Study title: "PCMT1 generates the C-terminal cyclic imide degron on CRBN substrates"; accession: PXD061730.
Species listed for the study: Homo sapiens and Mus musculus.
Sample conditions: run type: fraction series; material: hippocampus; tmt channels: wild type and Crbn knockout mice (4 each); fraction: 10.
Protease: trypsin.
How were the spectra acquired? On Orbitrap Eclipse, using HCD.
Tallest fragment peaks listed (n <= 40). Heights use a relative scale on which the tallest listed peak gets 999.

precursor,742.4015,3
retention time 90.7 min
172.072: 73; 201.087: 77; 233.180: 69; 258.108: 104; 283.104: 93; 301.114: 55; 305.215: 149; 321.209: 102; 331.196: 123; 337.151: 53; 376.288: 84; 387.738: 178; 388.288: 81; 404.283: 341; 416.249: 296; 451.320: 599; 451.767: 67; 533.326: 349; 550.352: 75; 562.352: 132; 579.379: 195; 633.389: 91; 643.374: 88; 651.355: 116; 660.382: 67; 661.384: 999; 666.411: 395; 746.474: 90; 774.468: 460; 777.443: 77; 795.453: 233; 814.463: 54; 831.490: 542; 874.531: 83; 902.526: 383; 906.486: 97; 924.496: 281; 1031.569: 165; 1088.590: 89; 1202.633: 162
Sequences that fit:
  (tmtpro)-VEQLGAEGNVEESQK(tmtpro) [high]
Modifications: a TMTpro tag on the N-terminus and a TMTpro tag on K15 | Formula: C82[13C]14H159N21[15N]4O34 | Matched intensity: 84% | Backbone bonds with an ion: 14 of 14 | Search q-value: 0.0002 | Order not fixed by the main ion series: none
Annotation:
b3: 661.384
y1: 451.320
b5: 831.490
b4: 774.468
y3: 666.411
b6: 902.526
b2: 533.326
b1: 404.283
y5: 924.496
y4: 795.453
y2: 579.379
b7: 1031.569
b9: 1202.633
cleaved tag: 305.215
y2-NH3: 562.352
int(EQ): 258.108
y5-H2O: 906.486
int(EGN-H2O): 283.104
a3: 633.389
a4: 746.474
b8: 1088.590
b3-H2O: 643.374
a1: 376.288
a6: 874.531
int(AE): 201.087
y4-H2O: 777.443
int(GN): 172.072
int(EGN): 301.114
b5-NH3: 814.463